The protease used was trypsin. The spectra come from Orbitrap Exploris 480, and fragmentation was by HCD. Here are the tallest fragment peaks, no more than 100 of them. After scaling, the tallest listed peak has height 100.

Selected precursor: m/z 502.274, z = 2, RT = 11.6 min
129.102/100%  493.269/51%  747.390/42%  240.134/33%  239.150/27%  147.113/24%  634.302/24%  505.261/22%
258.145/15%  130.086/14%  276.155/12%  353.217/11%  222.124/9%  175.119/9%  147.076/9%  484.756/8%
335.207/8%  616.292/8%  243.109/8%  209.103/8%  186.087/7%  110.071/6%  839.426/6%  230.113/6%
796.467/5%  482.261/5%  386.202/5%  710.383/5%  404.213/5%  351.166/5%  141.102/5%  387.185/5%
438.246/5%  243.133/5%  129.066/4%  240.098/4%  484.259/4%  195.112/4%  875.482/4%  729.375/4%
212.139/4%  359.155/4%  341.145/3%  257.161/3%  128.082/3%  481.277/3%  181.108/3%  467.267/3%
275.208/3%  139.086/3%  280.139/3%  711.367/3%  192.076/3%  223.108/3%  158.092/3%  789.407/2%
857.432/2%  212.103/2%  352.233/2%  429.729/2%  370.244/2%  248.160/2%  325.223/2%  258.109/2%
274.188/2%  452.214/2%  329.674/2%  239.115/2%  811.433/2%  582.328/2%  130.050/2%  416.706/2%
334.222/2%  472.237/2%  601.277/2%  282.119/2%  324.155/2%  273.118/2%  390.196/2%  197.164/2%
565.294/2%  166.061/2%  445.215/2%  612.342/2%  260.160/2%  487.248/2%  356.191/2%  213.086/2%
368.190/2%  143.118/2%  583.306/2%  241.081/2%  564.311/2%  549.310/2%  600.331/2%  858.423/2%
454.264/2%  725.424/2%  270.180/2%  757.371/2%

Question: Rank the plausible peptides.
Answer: QKLETQEK
ID confidence: firm, 99%

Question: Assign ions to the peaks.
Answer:
- 147.113: y1
- 276.155: y2
- 404.213: y3
- 505.261: y4
- 634.302: y5
- 747.390: y6
- 875.482: y7
- 438.246: y7^2
- 257.161: b2
- 370.244: b3
- 600.331: b5
- 857.432: b7
- 129.102: y1-H2O
- 130.086: y1-NH3
- 258.145: y2-H2O
- 386.202: y3-H2O
- 387.185: y3-NH3
- 487.248: y4-H2O
- 616.292: y5-H2O
- 729.375: y6-H2O
- 429.729: y7-NH3^2
- 239.150: b2-H2O
- 240.134: b2-NH3
- 352.233: b3-H2O
- 353.217: b3-NH3
- 481.277: b4-H2O
- 482.261: b4-NH3
- 582.328: b5-H2O
- 583.306: b5-NH3
- 710.383: b6-H2O
- 711.367: b6-NH3
- 839.426: b7-H2O
- 493.269: p-H2O^2
- 212.103: int. TQ-H2O
- 230.113: int. TQ
- 240.098: int. QE-H2O
- 243.133: int. LE
- 258.109: int. QE
- 341.145: int. ETQ-H2O
- 359.155: int. ETQ
- 472.237: int. LETQ

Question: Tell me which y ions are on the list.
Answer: y1, y2, y3, y4, y5, y6 and y7.

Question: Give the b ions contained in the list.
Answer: b2, b3, b5 and b7.